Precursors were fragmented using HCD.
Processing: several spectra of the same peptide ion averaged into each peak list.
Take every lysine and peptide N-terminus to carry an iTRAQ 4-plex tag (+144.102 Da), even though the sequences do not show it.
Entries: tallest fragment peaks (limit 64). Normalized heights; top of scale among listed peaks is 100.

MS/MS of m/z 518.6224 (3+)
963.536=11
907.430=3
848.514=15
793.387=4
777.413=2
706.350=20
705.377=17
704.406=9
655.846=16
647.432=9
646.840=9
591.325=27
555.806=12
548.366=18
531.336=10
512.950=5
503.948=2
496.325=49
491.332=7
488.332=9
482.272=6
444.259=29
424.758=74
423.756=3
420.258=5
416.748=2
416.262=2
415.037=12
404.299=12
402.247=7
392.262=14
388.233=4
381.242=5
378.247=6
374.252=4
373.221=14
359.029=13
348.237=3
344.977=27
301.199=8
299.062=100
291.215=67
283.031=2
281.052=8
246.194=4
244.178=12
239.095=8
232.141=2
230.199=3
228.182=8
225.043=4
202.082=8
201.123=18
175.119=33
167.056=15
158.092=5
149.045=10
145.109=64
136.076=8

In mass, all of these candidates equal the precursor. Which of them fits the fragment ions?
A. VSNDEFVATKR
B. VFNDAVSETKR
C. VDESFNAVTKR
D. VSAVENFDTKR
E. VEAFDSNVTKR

E fits best. A count of matched b and y ions gives 4 for A, 4 for B, 7 for C, 5 for D and 17 for E.

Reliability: confident, 99%
Labelled peaks: 424.758 [y6^2], 145.109 [cleaved tag], 175.119 [y1], 444.259 [b3], 591.325 [b4], 706.350 [b5], 548.366 [y3], 655.846 [y10^2], 848.514 [y6], 373.221 [b2], 555.806 [y8^2], 244.178 [b1], 963.536 [y7], 531.336 [y3-NH3], 646.840 [y10-H2O^2], 647.432 [y4], 482.272 [y7^2], 381.242 [y5^2], 512.950 [precursor-NH3^3], 158.092 [y1-NH3], 793.387 [b6], 907.430 [b7], 416.262 [a3]